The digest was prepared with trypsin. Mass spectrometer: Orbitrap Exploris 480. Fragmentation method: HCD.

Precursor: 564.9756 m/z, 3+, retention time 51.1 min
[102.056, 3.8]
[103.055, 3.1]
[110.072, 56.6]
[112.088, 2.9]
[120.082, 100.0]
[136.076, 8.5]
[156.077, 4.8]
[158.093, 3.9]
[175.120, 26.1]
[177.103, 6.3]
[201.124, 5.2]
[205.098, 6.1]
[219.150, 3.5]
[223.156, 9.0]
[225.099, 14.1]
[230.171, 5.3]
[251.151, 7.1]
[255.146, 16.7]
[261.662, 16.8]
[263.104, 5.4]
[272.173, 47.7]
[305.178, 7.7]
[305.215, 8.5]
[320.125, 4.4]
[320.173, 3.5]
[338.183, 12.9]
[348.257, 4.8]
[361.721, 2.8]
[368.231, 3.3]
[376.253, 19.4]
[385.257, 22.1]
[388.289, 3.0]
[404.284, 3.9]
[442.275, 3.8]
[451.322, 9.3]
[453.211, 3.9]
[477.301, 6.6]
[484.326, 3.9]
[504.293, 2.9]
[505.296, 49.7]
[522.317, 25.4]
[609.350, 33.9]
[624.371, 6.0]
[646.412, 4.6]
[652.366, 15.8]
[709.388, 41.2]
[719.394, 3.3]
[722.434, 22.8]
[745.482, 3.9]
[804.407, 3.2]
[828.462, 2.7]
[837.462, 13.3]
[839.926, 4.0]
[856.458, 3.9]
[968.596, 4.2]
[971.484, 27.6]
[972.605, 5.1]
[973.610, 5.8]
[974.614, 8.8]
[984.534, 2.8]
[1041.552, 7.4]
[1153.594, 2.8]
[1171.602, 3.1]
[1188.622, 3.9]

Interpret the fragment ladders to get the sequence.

Precursor neutral mass is 1691.905 Da (m/z 564.9756, charge state 3+).

y series (read from the C-terminus; start 19.018, water plus a proton):
y1 175.120: +156.102 = R
y2 272.173: +97.053 = P
y3 385.257: +113.084 = L/I
y4 522.317: +137.060 = H
y5 609.350: +87.033 = S
y6 722.434: +113.084 = L/I
y7 837.462: +115.028 = D
y8 984.534: +147.072 = F
y9 1041.552: +57.018 = G
y10 1188.622: +147.070 = F
What is left from the last y ion to MH+: 504.29 = perhaps A + E, after taking off the terminal +304.21 (order unknown)

b series, N-terminal residue first, counted from a proton (1.007):
b1 376.253: +375.246 = A with the terminal +304.21
b2 505.296: +129.043 = E
b3 652.366: +147.070 = F
b4 709.388: +57.022 = G
b5 856.458: +147.070 = F
b6 971.484: +115.026 = D
b8 1171.602: +200.118 = perhaps L/I + S, or T + V (order unknown)

Peptide: (+304.21)-AEFGFDLSHIPR | calculated mass: 1691.896 Da. The ladders do not distinguish L from I.

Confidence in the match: 99%
Peak labels: 102.056 imm E | 110.072 imm H | 112.088 imm R-NH3 | 120.082 imm F | 158.093 y1-NH3 | 175.120 y1 | 177.103 int. FG-CO | 201.124 int. LS | 205.098 int. FG | 223.156 int. HI-CO | 225.099 int. SH | 251.151 int. HI | 255.146 y2-NH3 | 261.662 y4^2 | 263.104 int. FD | 272.173 y2 | 305.178 y5^2 | 305.215 cleaved tag | 320.125 int. GFD | 320.173 int. LSH-H2O | 338.183 int. LSH | 348.257 a1 | 361.721 y6^2 | 368.231 y3-NH3 | 376.253 b1 | 385.257 y3 | 453.211 int. DLSH | 477.301 a2 | 505.296 b2 | 522.317 y4 | 609.350 y5 | 624.371 a3 | 652.366 b3 | 709.388 b4 | 722.434 y6 | 828.462 a5 | 837.462 y7 | 856.458 b5 | 971.484 b6 | 984.534 y8 | 1041.552 y9 | 1153.594 b8-H2O | 1171.602 b8 | 1188.622 y10